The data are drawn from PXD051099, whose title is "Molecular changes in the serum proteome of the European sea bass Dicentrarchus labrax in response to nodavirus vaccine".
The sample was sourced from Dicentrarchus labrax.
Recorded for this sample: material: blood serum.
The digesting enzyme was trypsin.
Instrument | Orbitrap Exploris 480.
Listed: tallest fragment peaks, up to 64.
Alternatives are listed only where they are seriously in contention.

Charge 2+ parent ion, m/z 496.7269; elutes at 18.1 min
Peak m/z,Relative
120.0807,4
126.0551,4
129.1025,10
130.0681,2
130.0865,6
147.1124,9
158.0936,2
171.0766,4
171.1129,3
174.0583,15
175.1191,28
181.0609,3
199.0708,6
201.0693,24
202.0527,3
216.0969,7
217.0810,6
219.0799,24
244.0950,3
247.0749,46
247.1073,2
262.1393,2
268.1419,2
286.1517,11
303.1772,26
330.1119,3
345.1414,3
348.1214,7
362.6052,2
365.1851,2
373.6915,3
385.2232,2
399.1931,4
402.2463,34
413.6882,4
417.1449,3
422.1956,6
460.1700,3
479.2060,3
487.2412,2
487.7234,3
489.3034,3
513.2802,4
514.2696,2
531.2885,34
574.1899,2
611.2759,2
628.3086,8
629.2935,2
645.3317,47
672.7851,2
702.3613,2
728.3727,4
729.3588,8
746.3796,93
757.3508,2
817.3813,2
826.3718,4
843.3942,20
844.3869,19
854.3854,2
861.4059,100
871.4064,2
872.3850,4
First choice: MDTNEVQR, 0.99
Formula: C38H65N13O16S
Error: -0.0 ppm
Intensity explained: 78%
Bond coverage: 7 of 7
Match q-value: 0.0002
Source protein: EGF-like domain-containing protein (LOC127374539, A0A8C4H5Z3)
Protein positions: 497-504
Organism: Dicentrarchus labrax
Residues the ladder does not order: none
Peak labels:
175.1191: y1
303.1772: y2
402.2463: y3
531.2885: y4
645.3317: y5
746.3796: y6
373.6915: y6++
861.4059: y7
247.0749: b2
348.1214: b3
158.0936: y1-NH3
286.1517: y2-NH3
385.2232: y3-NH3
513.2802: y4-H2O
628.3086: y5-NH3
728.3727: y6-H2O
729.3588: y6-NH3
843.3942: y7-H2O
844.3869: y7-NH3
330.1119: b3-H2O
219.0799: a2
487.7234: parent-H2O++
199.0708: DT-H2O internal
216.0969: TN internal
217.0810: DT internal
244.0950: NE internal
345.1414: TNE internal
460.1700: DTNE internal